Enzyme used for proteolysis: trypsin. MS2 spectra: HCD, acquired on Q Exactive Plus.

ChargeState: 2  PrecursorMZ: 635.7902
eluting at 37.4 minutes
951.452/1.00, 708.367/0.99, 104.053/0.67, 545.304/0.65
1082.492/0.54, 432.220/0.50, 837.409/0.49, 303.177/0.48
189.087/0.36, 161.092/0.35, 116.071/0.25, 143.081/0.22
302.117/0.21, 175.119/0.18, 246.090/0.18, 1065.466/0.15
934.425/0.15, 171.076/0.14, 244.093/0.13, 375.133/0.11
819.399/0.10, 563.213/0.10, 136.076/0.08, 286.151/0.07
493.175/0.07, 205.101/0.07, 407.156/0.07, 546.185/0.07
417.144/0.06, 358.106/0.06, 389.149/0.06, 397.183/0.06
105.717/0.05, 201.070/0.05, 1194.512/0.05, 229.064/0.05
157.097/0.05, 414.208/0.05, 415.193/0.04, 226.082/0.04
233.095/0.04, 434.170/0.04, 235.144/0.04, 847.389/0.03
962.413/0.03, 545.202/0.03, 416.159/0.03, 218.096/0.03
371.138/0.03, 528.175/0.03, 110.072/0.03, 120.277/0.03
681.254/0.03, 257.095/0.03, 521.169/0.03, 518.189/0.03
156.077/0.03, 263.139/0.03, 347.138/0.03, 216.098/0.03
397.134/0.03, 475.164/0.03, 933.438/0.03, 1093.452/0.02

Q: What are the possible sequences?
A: STMNEYIEQR - 0.99

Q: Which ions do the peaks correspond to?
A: 951.452 [y7] | 708.367 [y5] | 104.053 [imm. M] | 545.304 [y4] | 1082.492 [y8] | 432.220 [y3] | 837.409 [y6] | 303.177 [y2] | 189.087 [b2] | 161.092 [a2] | 302.117 [b3-H2O] | 175.119 [y1] | 246.090 [internal MN] | 1065.466 [y8-NH3] | 934.425 [y7-NH3] | 171.076 [b2-H2O] | 244.093 [internal NE] | 375.133 [internal MNE] | 819.399 [y6-H2O] | 563.213 [b5] | 136.076 [imm. Y] | 286.151 [y2-NH3] | 205.101 [internal TM-CO] | 407.156 [internal NEY] | 546.185 [b5-NH3] | 417.144 [b4-NH3] | 414.208 [y3-H2O] | 415.193 [y3-NH3] | 226.082 [internal NE-H2O] | 233.095 [internal TM] | 434.170 [b4] | 545.202 [b5-H2O] | 416.159 [b4-H2O] | 218.096 [internal MN-CO] | 347.138 [internal TMN] | 216.098 [internal NE-CO] | 933.438 [y7-H2O]

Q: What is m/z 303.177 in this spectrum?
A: The signal at m/z 303.177 corresponds to y2, namely the last 2 residues (QR), charge 1+.